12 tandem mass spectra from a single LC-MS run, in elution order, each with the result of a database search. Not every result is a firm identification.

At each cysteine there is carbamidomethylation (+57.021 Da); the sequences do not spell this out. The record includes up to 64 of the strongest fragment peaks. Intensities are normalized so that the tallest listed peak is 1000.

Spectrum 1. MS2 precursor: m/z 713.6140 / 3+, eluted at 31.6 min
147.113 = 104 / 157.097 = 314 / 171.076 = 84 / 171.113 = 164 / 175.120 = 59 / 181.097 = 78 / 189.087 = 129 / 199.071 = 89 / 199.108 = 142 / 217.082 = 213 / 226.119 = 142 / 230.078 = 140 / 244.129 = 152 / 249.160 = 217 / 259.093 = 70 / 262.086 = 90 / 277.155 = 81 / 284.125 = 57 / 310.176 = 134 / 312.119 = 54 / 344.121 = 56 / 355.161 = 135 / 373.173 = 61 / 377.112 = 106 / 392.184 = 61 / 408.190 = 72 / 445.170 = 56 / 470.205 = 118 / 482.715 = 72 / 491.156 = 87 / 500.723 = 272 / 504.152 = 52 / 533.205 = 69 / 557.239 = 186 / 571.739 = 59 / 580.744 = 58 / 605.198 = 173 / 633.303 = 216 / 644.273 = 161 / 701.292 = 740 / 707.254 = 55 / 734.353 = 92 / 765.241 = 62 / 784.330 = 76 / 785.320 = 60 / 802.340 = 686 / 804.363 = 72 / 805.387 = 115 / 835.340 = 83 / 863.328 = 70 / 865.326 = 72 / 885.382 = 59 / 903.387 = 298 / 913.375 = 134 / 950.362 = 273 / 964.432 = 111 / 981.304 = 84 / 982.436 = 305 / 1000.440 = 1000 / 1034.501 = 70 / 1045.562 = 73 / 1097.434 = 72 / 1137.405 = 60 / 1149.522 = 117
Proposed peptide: GVSECTNDNCPTTGSSCYK via the M+2 peak (98%)
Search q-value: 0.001
Assignments: y1 = 147.113, b2 = 157.097, int PT-CO = 171.113, int PT-H2O = 181.097, int SE-CO = 189.087, int SE-H2O = 199.071, int PT = 199.108, int SE = 217.082, b3-H2O = 226.119, int ND = 230.078, b3 = 244.129, int CT = 262.086, y2 = 310.176, int NDN = 344.121, b4-H2O = 355.161, b4 = 373.173, int SEC = 377.112, int TNDN = 445.170, y3 = 470.205, int CTND = 491.156, y9 2+ = 500.723, int NDNC = 504.152, b5 = 533.205, y4 = 557.239, y10-H2O 2+ = 571.739, y10 2+ = 580.744, y5 = 644.273, y6 = 701.292, y7-H2O = 784.330, y7-NH3 = 785.320, y7 = 802.340, b8 = 863.328, y8-H2O = 885.382, y8 = 903.387, y9-H2O = 982.436, y9 = 1000.440

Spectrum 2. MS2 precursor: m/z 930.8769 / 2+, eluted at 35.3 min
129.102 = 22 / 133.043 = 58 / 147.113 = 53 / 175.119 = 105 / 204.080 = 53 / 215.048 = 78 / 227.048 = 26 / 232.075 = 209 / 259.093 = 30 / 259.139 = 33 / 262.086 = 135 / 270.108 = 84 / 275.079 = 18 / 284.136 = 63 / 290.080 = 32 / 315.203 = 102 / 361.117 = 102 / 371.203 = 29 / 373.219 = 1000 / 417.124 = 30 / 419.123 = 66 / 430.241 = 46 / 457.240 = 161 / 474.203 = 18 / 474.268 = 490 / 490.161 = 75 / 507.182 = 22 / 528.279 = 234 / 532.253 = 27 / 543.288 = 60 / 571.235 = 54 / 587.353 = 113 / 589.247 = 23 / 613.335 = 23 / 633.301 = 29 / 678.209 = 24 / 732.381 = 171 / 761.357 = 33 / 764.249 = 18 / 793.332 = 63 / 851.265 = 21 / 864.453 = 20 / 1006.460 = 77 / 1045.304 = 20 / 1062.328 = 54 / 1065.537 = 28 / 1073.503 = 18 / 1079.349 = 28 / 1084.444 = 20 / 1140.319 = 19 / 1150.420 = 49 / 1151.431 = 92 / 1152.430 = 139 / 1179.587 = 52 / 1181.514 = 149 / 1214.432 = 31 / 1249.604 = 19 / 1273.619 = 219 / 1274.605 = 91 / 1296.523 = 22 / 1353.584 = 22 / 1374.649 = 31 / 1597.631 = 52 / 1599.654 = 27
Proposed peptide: TCN[Deamidated]GEDPYQCTGCPAK via the M+2 peak (80%); alternatively TCNGEDPYQCTGCPAK via the M+3 peak (5%)
Either deamidation, or the instrument picked a heavier isotope.
Assignments under the best match: y1-H2O = 129.102, immonium C(cam) = 133.043, y1 = 147.113, b2 = 262.086, y3 = 315.203, y5 = 532.253, y6 = 633.301, b6 = 678.209, y7 = 793.332, y9 = 1084.444, y10 = 1181.514, y11 = 1296.523, y14 = 1597.631

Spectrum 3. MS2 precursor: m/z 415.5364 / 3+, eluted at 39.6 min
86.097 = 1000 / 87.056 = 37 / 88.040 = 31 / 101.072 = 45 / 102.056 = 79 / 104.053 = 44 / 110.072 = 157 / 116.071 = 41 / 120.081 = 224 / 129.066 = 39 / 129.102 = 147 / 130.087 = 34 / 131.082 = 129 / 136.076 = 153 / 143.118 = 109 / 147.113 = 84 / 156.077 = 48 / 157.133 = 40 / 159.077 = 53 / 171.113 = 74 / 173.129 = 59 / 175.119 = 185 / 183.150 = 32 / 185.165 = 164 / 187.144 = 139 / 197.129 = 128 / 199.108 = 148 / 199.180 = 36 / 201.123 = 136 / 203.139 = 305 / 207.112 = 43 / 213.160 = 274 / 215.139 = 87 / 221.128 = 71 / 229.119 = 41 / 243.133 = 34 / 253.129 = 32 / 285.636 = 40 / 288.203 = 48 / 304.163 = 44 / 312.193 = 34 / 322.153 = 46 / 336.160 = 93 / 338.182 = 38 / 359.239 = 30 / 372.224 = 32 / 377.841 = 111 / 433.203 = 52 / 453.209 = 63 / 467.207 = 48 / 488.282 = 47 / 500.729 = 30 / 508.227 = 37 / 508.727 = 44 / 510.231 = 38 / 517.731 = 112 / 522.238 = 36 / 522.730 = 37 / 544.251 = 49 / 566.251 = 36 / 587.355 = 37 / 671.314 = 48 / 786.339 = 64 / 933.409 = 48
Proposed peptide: LPTFDTHEER (99%)
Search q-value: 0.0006
Assignments: immonium L/I = 86.097, immonium D = 88.040, immonium E = 102.056, immonium H = 110.072, immonium F = 120.081, y1 = 175.119, a2 = 183.150, y4 2+ = 285.636, y2 = 304.163, b3 = 312.193, y5 2+ = 336.160, y9 3+ = 377.841, y3 = 433.203, y7 2+ = 467.207, y8-H2O 2+ = 508.727, y8 2+ = 517.731, y5 = 671.314, y6 = 786.339, y7 = 933.409

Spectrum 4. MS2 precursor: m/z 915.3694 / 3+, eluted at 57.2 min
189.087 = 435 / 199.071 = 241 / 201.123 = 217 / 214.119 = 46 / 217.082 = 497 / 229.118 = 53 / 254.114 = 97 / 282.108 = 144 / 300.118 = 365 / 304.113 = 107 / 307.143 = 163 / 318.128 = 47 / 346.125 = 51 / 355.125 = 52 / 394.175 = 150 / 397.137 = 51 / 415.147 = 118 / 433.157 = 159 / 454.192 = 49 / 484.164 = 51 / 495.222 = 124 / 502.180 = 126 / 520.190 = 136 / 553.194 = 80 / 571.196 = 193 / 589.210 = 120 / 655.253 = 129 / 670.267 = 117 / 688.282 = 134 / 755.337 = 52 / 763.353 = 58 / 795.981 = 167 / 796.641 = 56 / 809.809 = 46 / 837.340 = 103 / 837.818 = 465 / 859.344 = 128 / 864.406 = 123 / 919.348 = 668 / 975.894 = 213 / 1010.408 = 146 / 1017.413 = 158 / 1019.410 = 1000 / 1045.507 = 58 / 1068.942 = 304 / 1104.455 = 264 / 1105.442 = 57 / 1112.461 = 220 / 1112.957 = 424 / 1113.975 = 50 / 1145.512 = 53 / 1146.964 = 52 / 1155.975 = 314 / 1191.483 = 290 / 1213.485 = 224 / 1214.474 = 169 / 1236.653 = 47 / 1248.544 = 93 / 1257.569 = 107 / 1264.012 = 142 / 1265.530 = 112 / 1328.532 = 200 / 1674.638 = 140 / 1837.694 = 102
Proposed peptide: DTTDSSVSLYGCEHSSGTGFCTSCK via the M+1 peak (99%)
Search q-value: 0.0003
Assignments: a2 = 189.087, b2-H2O = 199.071, int SL = 201.123, b2 = 217.082, b3-H2O = 300.118, int TDS = 304.113, y2 = 307.143, b3 = 318.128, y3 = 394.175, b4-H2O = 415.147, b4 = 433.157, int GCEH = 484.164, y4 = 495.222, b5-H2O = 502.180, b5 = 520.190, b6-H2O = 589.210, y5 = 655.253, b7-H2O = 688.282, y15 2+ = 837.818, y7 = 859.344, y16 2+ = 919.348, y17 2+ = 975.894, y18-H2O 2+ = 1010.408, y9 = 1017.413, y18 2+ = 1019.410, y19 2+ = 1068.942, y20 2+ = 1112.461, y20 2+ 13C = 1112.957, y21-H2O 2+ = 1146.964, y21 2+ = 1155.975, y11 = 1191.483, y22 2+ = 1213.485, y23 2+ = 1264.012, y12 = 1328.532, y15 = 1674.638, y16 = 1837.694

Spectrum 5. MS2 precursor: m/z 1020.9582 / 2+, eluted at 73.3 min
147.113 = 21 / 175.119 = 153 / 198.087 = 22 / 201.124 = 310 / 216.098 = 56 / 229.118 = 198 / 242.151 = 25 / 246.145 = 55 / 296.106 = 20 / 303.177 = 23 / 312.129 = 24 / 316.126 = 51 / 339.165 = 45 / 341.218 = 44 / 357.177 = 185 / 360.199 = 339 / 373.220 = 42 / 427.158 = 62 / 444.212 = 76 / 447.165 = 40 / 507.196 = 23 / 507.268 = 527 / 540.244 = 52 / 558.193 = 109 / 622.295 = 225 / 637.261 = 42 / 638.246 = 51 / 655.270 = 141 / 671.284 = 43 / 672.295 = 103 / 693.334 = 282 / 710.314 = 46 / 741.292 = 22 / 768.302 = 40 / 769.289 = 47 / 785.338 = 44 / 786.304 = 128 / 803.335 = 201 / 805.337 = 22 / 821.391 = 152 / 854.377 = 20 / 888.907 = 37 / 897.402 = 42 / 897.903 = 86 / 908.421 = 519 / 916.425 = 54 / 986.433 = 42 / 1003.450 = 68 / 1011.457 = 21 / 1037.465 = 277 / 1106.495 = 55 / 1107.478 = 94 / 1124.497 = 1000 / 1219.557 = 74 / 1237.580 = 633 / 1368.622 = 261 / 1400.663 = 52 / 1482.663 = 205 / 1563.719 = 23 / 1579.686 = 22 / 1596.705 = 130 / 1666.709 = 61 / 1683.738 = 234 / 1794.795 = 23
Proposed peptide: DLQSNNMLSESQADFGQR via the M+1 peak (99%)
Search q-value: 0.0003
Assignments: y1 = 175.119, int QS-H2O = 198.087, a2 = 201.124, int QS = 216.098, b2 = 229.118, int LQ = 242.151, y2 = 303.177, int SNN = 316.126, b3-H2O = 339.165, b3 = 357.177, y3 = 360.199, b4 = 444.212, int SNNM = 447.165, y4 = 507.268, b5-H2O = 540.244, y5 = 622.295, b6-NH3 = 655.270, b6 = 672.295, y6 = 693.334, b7-NH3 = 786.304, b7 = 803.335, y7 = 821.391, y16-H2O 2+ = 897.402, y16-H2O 2+ 13C = 897.903, y8 = 908.421, b8 = 916.425, b9-NH3 = 986.433, b9 = 1003.450, p-H2O 2+ = 1011.457, y9 = 1037.465, y10-H2O = 1106.495, y10-NH3 = 1107.478, y10 = 1124.497, y11 = 1237.580, y12 = 1368.622, y13 = 1482.663, y14-NH3 = 1579.686, y14 = 1596.705, y15-NH3 = 1666.709, y15 = 1683.738

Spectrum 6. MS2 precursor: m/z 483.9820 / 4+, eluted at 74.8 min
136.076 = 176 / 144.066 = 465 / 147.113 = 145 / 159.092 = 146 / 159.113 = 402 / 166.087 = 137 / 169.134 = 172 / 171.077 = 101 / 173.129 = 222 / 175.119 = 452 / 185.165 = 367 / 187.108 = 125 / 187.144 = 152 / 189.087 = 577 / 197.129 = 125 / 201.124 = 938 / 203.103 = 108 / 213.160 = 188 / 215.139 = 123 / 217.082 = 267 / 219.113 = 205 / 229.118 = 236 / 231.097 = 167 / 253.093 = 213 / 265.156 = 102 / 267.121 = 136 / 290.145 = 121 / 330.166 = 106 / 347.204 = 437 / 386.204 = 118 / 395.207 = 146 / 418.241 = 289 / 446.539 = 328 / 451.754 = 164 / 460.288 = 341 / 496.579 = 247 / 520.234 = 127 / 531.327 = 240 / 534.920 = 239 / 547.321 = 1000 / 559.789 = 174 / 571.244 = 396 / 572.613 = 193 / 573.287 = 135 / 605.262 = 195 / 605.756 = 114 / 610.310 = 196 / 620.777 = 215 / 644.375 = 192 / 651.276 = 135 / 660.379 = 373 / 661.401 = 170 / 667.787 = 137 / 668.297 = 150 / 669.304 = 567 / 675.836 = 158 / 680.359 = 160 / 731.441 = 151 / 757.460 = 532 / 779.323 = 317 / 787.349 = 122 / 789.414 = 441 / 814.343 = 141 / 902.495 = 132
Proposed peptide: DTIDHMTSEIEELKDR via the M+1 peak (99%)
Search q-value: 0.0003
Assignments: y1 = 175.119, a2 = 189.087, b2 = 217.082, y2 = 290.145, b3 = 330.166, y6-H2O 2+ = 386.204, y6 2+ = 395.207, y3 = 418.241, y7 2+ = 451.754, y12 3+ = 496.579, y4 = 531.327, y13 3+ = 534.920, y9 2+ = 559.789, y14 3+ = 572.613, y10 2+ = 610.310, y11 2+ = 675.836, y6 = 789.414, b7 = 814.343, y7 = 902.495

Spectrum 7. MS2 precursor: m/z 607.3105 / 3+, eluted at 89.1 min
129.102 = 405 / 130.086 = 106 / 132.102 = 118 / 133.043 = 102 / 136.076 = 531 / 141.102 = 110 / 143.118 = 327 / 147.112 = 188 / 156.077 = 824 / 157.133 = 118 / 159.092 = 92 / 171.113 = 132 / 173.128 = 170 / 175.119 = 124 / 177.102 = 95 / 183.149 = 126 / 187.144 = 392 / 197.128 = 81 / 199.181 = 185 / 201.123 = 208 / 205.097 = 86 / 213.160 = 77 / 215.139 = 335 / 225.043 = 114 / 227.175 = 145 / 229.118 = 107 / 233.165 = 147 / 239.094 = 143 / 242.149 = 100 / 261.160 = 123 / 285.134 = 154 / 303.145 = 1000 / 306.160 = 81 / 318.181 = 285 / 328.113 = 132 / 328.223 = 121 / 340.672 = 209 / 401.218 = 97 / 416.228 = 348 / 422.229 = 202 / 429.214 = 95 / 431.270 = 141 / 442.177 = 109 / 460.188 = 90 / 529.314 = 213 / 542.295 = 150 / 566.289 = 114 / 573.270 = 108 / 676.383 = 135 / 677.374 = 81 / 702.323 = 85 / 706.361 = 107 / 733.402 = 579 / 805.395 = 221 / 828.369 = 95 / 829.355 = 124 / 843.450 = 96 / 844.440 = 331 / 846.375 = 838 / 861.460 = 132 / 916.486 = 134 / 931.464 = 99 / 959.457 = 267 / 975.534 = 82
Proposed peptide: KLADNCSGLQGFLIFH (99%)
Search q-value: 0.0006
Assignments: immonium C(cam) = 133.043, y1 = 156.077, y2-H2O = 285.134, y2 = 303.145, int GFL = 318.181, y3 = 416.228, y4 = 529.314, b5 = 542.295, y5 = 676.383, b6 = 702.323, y6 = 733.402, b8-H2O = 828.369, b8-NH3 = 829.355, y7-NH3 = 844.440, b8 = 846.375, y7 = 861.460, a9 = 931.464, b9 = 959.457

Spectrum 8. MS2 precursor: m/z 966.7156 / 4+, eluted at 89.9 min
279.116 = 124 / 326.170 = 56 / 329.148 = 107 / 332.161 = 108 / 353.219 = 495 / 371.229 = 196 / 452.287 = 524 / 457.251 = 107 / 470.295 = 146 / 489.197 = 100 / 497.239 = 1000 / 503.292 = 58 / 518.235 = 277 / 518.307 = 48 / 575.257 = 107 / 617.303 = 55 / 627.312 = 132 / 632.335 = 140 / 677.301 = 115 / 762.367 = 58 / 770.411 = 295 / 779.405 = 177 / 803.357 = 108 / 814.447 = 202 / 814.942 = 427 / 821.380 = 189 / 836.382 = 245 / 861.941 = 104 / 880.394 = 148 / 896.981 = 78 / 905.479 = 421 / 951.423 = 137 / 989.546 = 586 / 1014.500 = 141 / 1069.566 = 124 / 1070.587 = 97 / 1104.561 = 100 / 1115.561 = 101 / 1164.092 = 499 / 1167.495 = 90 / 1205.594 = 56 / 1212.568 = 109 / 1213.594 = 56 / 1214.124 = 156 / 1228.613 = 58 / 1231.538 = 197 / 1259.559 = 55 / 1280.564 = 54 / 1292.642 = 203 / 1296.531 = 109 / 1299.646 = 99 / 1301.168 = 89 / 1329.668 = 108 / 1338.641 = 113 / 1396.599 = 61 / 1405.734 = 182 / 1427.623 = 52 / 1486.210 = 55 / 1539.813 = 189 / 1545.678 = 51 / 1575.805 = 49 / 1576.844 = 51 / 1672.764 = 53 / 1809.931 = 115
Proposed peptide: EVYDSNIAANDAGDVPPHADPHGILSTDPIFESIQR via the M+3 peak (85%)
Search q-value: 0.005
Assignments: int DPI = 326.170, int GILS = 371.229, b4-H2O = 489.197, y4 = 503.292, int PPHAD = 518.235, int PHGIL = 518.307, y5 = 632.335, y6-NH3 = 762.367, y6 = 779.405, b7-H2O = 803.357, b7 = 821.380, y16-NH3 2+ = 896.981, y16 2+ = 905.479, y8 = 989.546, y9 = 1104.561, y20 2+ = 1115.561, y21 2+ = 1164.092, y10 = 1205.594, y11 = 1292.642, y24 2+ = 1299.646, y12 = 1405.734, b28-H2O 2+ = 1427.623, y16 = 1809.931

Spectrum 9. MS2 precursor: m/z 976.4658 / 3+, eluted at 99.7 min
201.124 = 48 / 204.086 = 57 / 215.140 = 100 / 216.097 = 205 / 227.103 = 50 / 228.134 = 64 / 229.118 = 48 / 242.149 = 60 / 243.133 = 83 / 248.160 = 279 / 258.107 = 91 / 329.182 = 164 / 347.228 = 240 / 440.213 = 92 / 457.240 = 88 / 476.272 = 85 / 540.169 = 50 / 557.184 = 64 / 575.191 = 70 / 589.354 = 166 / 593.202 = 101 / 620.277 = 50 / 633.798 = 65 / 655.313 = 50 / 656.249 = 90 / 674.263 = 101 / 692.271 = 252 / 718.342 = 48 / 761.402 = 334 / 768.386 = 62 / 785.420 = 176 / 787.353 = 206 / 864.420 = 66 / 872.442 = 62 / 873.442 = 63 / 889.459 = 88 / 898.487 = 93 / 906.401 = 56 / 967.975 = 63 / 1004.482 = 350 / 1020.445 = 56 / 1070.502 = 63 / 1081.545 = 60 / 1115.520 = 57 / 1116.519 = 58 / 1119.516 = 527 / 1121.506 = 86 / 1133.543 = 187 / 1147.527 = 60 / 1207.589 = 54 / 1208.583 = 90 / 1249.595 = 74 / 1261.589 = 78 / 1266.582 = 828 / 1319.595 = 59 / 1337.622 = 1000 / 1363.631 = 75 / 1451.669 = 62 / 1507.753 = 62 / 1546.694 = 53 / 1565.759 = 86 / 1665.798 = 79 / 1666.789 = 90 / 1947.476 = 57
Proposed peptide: SSTSDDVLTNLQTNIAFDDQGDLEVTK via the M+1 peak (99%)
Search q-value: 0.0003
Assignments: int VT = 201.124, int LT = 215.140, int TN = 216.097, int NL = 228.134, int DL = 229.118, int LQ = 242.149, int LE = 243.133, y2 = 248.160, b3-H2O = 258.107, int LTN = 329.182, y3 = 347.228, int TNLQ = 457.240, y4 = 476.272, b6-H2O = 575.191, y5 = 589.354, b6 = 593.202, y11 2+ = 633.798, b7-H2O = 674.263, b7 = 692.271, y7 = 761.402, b8-H2O = 787.353, y8-NH3 = 872.442, y8-NH3 13C = 873.442, y8 = 889.459, b9 = 906.401, y9 = 1004.482, b10 = 1020.445, b11-H2O = 1115.520, b11-H2O 13C = 1116.519, y10 = 1119.516, b12 = 1261.589, y11 = 1266.582, y12 = 1337.622, y15 = 1665.798, y15 13C = 1666.789

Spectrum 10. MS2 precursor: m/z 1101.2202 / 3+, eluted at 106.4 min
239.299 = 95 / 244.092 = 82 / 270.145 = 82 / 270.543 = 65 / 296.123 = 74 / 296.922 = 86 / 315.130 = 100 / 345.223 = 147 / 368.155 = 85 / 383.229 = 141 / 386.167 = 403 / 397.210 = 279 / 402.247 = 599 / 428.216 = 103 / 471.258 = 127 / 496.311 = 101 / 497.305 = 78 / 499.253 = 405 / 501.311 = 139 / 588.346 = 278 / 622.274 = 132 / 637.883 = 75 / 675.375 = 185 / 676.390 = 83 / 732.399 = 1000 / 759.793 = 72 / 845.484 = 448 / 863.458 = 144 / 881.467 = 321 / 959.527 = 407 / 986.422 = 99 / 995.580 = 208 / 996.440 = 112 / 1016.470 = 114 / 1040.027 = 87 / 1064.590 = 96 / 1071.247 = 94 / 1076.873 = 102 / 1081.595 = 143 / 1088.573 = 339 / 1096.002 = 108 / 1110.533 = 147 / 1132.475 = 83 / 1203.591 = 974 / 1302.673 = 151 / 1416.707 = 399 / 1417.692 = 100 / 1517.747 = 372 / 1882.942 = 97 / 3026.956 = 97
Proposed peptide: IAADGAPATLLSPLADSSMTNVDENLGSSVGGIR via the M+2 peak (99%)
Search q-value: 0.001
Assignments: int EN = 244.092, int PAT = 270.145, int AADG = 315.130, y3 = 345.223, int PATL = 383.229, int PLAD = 397.210, y4 = 402.247, b5 = 428.216, y10-H2O 2+ = 471.258, int PATLL = 496.311, b6 = 499.253, y5 = 501.311, y6 = 588.346, y7 = 675.375, y8 = 732.399, y9 = 845.484, b10-H2O = 863.458, b10 = 881.467, y10 = 959.527, y20-NH3 2+ = 996.440, b12 = 1081.595, y11 = 1088.573, y12 = 1203.591, y13 = 1302.673, y14 = 1416.707, y15 = 1517.747

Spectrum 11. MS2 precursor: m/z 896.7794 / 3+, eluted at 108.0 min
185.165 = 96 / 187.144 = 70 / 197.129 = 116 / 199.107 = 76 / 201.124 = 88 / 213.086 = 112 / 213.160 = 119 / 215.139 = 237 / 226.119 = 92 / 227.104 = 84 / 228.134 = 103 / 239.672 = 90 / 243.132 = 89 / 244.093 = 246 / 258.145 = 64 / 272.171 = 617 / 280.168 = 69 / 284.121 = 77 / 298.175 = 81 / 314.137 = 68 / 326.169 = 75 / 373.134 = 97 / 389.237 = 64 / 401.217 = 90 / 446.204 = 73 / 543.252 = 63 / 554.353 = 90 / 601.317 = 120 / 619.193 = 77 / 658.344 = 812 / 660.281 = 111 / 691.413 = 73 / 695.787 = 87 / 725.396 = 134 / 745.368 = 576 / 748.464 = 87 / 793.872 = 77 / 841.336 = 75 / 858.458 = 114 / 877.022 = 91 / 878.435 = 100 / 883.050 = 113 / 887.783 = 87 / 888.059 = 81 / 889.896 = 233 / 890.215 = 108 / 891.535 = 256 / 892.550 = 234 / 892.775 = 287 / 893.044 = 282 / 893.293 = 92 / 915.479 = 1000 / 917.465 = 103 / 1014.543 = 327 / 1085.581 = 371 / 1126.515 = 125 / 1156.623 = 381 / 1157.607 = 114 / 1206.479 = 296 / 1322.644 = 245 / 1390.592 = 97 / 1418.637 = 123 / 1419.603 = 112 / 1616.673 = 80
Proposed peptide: VLPYANAADMEQDIAAVGLSGPDLEK via the M+1 peak (90%)
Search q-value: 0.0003
Assignments: a2 = 185.165, b2 = 213.160, int AVG = 228.134, y2-H2O = 258.145, int PDL = 326.169, int EQD = 373.134, y3 = 389.237, int PYAN = 446.204, y5 = 601.317, b6 = 658.344, y7 = 745.368, y8 = 858.458, y17-NH3 2+ = 878.435, y9 = 915.479, y10 = 1014.543, y11 = 1085.581, y12 = 1156.623, b13 = 1418.637

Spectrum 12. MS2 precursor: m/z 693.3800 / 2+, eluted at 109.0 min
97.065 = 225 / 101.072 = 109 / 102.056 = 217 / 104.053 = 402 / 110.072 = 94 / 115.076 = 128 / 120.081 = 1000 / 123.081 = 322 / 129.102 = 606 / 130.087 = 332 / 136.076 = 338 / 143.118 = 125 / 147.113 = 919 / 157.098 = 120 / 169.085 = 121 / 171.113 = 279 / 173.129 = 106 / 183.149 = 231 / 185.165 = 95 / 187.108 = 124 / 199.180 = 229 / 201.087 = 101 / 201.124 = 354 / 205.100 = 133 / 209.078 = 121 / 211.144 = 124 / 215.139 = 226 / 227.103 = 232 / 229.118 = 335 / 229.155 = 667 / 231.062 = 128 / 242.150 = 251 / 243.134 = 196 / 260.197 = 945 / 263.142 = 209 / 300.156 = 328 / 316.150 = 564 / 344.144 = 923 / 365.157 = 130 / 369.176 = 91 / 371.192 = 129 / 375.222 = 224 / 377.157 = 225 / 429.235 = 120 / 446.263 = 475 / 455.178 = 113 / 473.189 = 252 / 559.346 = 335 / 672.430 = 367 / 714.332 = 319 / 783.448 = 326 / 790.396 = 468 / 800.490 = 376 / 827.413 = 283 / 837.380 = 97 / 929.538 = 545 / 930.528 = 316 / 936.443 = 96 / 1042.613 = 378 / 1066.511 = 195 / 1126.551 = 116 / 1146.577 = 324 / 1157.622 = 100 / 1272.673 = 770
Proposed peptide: IN[Deamidated]DLEQLIADIK (99%)
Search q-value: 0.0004
Assignments: immonium Q = 101.072, immonium E = 102.056, y1-H2O = 129.102, y1-NH3 = 130.087, y1 = 147.113, a2 = 201.124, int LE-CO = 215.139, b2 = 229.118, int N[Deamidated]D = 231.062, int QL = 242.150, int LE = 243.134, y2 = 260.197, int IAD = 300.156, a3 = 316.150, b3 = 344.144, int LEQ = 371.192, y3 = 375.222, y4-NH3 = 429.235, y4 = 446.263, int N[Deamidated]DLE = 473.189, y5 = 559.346, y6 = 672.430, b6 = 714.332, y7 = 800.490, b7 = 827.413, y8 = 929.538, y9 = 1042.613, b10 = 1126.551, y11 = 1272.673

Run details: Origin (species): Giardia lamblia ATCC 50803. Conditions of this sample: material: trophozoite cells; medium: TYI-S-33; strain: WB-C6; genotype: parental, metronidazole sensitive. The proteins underwent trypsin digestion. Instrument: Q Exactive Plus; fragmentation: HCD.